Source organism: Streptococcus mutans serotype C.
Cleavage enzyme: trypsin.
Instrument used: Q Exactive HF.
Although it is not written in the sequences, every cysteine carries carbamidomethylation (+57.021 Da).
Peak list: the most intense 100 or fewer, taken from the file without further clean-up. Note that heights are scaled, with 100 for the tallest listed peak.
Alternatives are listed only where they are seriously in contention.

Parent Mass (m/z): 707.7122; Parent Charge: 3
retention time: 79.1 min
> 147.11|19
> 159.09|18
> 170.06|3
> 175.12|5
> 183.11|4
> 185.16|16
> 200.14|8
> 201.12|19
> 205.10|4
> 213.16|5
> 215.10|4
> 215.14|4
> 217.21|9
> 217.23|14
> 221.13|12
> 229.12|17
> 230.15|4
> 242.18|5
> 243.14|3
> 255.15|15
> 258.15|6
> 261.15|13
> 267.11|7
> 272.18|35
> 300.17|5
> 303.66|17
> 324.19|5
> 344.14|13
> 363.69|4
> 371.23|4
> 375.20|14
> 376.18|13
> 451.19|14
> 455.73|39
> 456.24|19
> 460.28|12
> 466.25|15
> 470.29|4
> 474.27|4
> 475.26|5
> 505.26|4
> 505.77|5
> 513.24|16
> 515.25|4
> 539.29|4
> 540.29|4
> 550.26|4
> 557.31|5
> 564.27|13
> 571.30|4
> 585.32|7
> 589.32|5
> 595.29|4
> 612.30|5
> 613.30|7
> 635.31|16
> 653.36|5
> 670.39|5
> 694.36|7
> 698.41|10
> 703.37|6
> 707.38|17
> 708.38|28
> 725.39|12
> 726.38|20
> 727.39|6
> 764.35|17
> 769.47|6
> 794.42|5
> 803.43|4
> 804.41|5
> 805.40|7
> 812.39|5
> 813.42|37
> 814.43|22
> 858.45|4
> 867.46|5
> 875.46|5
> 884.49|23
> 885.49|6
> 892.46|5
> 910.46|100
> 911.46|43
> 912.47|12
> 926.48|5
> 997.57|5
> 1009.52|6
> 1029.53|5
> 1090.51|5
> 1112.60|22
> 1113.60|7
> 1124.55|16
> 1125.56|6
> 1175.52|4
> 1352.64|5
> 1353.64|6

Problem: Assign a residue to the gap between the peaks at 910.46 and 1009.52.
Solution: gap=99.06; residue=valine (V); residue mass=99.07

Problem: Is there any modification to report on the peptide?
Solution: Modifications to report: none.

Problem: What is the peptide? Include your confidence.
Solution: WLKELVDIDVPSHELAEK
Est. probability: 99%

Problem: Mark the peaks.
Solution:
- 147.11: y1
- 159.09: W immonium
- 185.16: int LV-CO
- 201.12: int DI-CO
- 213.16: int LV
- 215.10: int VD
- 215.14: int EL-CO
- 229.12: int DI
- 242.18: int LK
- 243.14: int EL
- 258.15: y2-H2O
- 267.11: int HE
- 272.18: a2
- 300.17: b2
- 344.14: int DID
- 363.69: y6 2+
- 371.23: int LKE
- 451.19: int PSHE
- 455.73: y8 2+
- 456.24: y8 2+ iso1
- 460.28: y4
- 470.29: int KELV
- 505.26: y9 2+
- 539.29: b4-H2O
- 540.29: b4-NH3
- 557.31: b4
- 564.27: int PSHEL
- 571.30: y5-H2O
- 589.32: y5
- 635.31: int PSHELA
- 653.36: b5-NH3
- 670.39: b5
- 726.38: y6
- 727.39: y6 iso1
- 769.47: b6
- 813.42: y7
- 814.43: y7 iso1
- 867.46: b7-NH3
- 884.49: b7
- 885.49: b7 iso1
- 892.46: y8-H2O
- 910.46: y8
- 911.46: y8 iso1
- 912.47: y8 iso2
- 997.57: b8
- 1009.52: y9
- 1112.60: b9
- 1113.60: b9 iso1
- 1124.55: y10
- 1125.56: y10 iso1
- 1352.64: y12
- 1353.64: y12 iso1
Further peaks fit a co-eluting peptide: VFHEVLSMDDAATDLVNNK, charge 3, m/z 706.68; its peaks: y2 261.15, y3 375.20, y4 474.27, b4 513.24, b6 725.39, y7 803.43